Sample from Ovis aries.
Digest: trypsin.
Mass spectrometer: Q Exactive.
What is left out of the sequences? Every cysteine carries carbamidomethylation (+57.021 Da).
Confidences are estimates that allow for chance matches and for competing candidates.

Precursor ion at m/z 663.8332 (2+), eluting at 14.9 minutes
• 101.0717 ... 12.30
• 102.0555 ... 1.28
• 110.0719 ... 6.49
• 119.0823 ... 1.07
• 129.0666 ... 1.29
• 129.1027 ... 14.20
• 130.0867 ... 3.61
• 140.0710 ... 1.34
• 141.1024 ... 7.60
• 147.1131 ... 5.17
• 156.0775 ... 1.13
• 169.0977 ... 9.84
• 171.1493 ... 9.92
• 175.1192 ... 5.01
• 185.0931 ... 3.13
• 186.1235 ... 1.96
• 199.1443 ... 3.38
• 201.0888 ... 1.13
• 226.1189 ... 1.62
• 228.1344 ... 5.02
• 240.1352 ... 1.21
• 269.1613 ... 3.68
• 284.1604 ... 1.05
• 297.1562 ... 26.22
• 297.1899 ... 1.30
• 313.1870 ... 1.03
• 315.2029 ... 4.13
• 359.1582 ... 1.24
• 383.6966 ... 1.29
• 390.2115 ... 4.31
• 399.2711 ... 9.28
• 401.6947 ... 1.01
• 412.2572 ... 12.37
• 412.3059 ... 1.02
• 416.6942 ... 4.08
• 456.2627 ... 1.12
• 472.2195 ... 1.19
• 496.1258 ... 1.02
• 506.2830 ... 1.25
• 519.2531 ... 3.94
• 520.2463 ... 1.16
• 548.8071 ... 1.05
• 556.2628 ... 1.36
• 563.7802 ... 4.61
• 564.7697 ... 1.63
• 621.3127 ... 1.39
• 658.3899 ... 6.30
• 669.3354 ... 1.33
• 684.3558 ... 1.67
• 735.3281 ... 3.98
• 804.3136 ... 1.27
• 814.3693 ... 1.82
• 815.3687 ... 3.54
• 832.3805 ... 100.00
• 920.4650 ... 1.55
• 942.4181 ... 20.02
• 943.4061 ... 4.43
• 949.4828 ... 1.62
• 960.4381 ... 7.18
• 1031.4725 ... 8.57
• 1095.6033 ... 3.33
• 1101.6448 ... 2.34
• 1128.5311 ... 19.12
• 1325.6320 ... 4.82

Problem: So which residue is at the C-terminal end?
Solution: R, that is, arginine.

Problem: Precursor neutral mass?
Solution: 1325.652 Da = 2 × (m/z − 1.00728).

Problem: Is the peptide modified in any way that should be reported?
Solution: None to report.

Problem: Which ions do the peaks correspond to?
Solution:
| m/z | ion |
|---|---|
| 101.0717 | imm. Q |
| 102.0555 | imm. E |
| 141.1024 | int PA-CO |
| 169.0977 | int PA |
| 171.1493 | a2 |
| 175.1192 | y1 |
| 185.0931 | int PS |
| 199.1443 | b2 |
| 226.1189 | int QP |
| 297.1562 | int PAQ |
| 359.1582 | y7-H2O(2+) |
| 390.2115 | y4 |
| 416.6942 | y8(2+) |
| 519.2531 | y5 |
| 564.7697 | y11(2+) |
| 735.3281 | y7 |
| 814.3693 | y8-H2O |
| 832.3805 | y8 |
| 943.4061 | y9-NH3 |
| 960.4381 | y9 |
| 1031.4725 | y10 |
| 1128.5311 | y11 |

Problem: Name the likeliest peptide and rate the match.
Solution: VVPAQPSEEGSAR (prob. 99%)

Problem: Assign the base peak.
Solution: Ion: y8. m/z: 832.3805. Corresponds to the last 8 residues (PSEEGSAR), charge 1+.

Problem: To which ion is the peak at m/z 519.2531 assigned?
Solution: At m/z 519.2531: y5, corresponding to the last 5 residues (EGSAR), charge 1+.

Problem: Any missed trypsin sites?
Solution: None.